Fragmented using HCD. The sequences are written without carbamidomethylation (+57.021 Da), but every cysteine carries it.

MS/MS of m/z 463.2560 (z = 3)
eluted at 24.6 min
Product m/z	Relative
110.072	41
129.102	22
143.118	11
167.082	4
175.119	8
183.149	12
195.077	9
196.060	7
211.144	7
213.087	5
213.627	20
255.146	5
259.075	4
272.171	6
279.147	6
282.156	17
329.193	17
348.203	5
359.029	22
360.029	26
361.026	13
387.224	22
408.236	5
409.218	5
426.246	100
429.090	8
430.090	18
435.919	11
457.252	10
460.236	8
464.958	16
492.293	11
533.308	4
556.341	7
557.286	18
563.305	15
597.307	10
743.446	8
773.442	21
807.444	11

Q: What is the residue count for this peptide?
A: It has 12 residues.

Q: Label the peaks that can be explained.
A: [(175.119, "y1"), (329.193, "y3"), (426.246, "y4"), (213.627, "y4²⁺"), (563.305, "y5"), (282.156, "y5²⁺"), (773.442, "y7"), (387.224, "y7²⁺"), (492.293, "y9²⁺"), (556.341, "y10²⁺"), (408.236, "y4-H2O"), (409.218, "y4-NH3"), (213.087, "b2-CH4SO"), (259.075, "b2-H2O"), (597.307, "b5-H2O"), (807.444, "b7-H2O"), (457.252, "precursor-H2O³⁺"), (183.149, "int. PL-CO"), (211.144, "int. PL"), (348.203, "int. PLH"), (110.072, "Imm-H")]

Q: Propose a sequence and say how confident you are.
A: EM(ox)KPLPLHPPGR
Conf.: 0.99

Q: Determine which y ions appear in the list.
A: y1, y3, y4, y5, y7, y9 and y10.

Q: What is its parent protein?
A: Carbohydrate sulfotransferase 14 (CHST14, Q8NCH0), residues 67 to 78.

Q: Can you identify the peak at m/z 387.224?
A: The m/z 387.224 peak is y7²⁺, meaning the last 7 residues (PLHPPGR), charge 2+.

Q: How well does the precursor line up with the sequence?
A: The m/z calculates to 463.2553, so the error is +1.4 ppm.